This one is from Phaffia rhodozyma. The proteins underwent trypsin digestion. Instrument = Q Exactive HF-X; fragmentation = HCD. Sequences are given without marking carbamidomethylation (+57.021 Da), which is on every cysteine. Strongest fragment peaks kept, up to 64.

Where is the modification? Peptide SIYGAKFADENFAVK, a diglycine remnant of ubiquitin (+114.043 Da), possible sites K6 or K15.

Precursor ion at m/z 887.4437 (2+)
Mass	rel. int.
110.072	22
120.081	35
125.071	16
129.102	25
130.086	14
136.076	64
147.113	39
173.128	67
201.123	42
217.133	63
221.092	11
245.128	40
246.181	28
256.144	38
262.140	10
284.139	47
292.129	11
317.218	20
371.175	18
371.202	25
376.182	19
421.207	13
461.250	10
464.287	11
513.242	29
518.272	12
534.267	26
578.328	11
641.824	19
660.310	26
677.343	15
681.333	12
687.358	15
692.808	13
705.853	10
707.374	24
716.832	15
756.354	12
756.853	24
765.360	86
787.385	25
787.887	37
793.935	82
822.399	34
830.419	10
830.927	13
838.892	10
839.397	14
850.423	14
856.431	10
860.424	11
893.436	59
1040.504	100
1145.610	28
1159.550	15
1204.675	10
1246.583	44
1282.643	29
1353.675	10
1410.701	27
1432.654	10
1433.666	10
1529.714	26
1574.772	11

The peptide is SIYGAK[+114.0429]FADENFAVK, with the modification on K6. For y1 at 147.113, y8 at 893.436 and y9 at 1040.504, K6 gives a match and placement on K15 gives none.

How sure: 0.99
Peaks accounted for: 1040.504 -> y9, 173.128 -> a2, 136.076 -> imm. Y, 893.436 -> y8, 201.123 -> b2, 147.113 -> y1, 787.887 -> y13^2+ M+1, 120.081 -> imm. F, 822.399 -> y7, 1282.643 -> y10, 246.181 -> y2, 1410.701 -> y12, 534.267 -> b9^2+, 787.385 -> y13^2+, 371.202 -> internal GAK[+114.0429], 129.102 -> y1-H2O, 707.374 -> y6, 317.218 -> y3, 641.824 -> y10^2+, 677.343 -> y11^2+, 130.086 -> y1-NH3, 421.207 -> b4, 518.272 -> internal GAK[+114.0429]F, 578.328 -> y5, 464.287 -> y4, 292.129 -> internal YGA, 221.092 -> internal YG, 461.250 -> internal AK[+114.0429]F, 705.853 -> y12^2+, 1353.675 -> y11